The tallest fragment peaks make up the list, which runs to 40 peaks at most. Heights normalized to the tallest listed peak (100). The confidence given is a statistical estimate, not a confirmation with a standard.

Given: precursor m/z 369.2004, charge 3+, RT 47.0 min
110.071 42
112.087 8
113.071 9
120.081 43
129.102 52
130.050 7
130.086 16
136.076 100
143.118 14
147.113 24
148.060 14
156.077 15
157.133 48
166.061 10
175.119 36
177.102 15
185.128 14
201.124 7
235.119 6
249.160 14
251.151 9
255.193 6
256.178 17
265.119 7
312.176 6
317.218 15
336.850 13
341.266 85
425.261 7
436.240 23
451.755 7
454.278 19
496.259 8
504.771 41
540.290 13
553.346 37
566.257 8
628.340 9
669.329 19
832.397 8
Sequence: PHSRPENLR
P(correct): 0.98
Theoretical neutral mass: 1104.5788 Da; Matched intensity: 22%; Bonds covered: 4 of 8; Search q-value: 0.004; Measured neutral mass: 1104.579 Da; Specificity: one end was not made by the enzyme
What each peak is: 110.07: Imm-H, 112.09: Imm-R-NH3, 175.12: y1, 235.12: b2, 336.85: y8+++, 436.24: y7++, 496.26: y8-NH3++, 504.77: y8++, 628.34: y5

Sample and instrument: Digested with trypsin. For these measurements the instrument was Orbitrap Exploris 480 and fragmentation was done by HCD.